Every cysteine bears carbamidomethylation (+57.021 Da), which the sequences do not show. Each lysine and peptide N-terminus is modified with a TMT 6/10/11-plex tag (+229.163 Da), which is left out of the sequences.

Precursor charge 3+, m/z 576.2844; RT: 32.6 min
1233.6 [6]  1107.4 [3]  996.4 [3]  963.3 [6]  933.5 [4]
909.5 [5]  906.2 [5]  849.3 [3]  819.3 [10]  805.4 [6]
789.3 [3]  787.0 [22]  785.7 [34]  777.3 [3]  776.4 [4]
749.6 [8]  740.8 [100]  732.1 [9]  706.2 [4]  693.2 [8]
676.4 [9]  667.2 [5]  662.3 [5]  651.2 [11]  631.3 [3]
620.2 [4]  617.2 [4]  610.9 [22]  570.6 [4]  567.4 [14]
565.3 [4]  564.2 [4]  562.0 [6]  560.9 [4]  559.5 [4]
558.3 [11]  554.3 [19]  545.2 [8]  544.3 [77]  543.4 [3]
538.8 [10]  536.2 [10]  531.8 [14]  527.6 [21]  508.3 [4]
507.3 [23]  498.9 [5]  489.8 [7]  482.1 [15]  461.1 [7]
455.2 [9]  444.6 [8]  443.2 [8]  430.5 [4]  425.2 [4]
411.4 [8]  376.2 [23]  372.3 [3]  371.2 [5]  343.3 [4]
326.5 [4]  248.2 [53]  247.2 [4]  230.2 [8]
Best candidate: DMEDSVGLDCK [90%]
Calculated monoisotopic mass: 1725.8319 Da; Error: -0.3 ppm; Backbone bonds with an ion: 6 of 10; Protein: Vang-like protein 1 (VANGL1, Q8TAA9); Position in protein: 98-108; Taxon: Homo sapiens
Peak assignments: 376.2 is y1, 536.2 is y2, 651.2 is y3, 411.4 is y5++, 562.0 is y8++, 906.2 is b6, 963.3 is b7, 482.1 is b7++, 538.8 is b8++, 676.4 is b10++, 789.3 is b5-H2O, 667.2 is b10-H2O++

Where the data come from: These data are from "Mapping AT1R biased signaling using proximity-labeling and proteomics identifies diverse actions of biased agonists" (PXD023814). Source species: Homo sapiens. Sample conditions: material: cells (streptavidin-enriched proximity-labeled proteins); genotype: doxycycline-inducible AT1R-APEX overexpression; extract: biotin-streptavidin enrichment; method: TMT multiplexed labeling, Orbitrap. Digestion enzyme: trypsin. Fragmentation = CID. Fragments were measured at unit resolution, so match them within 0.5 m/z.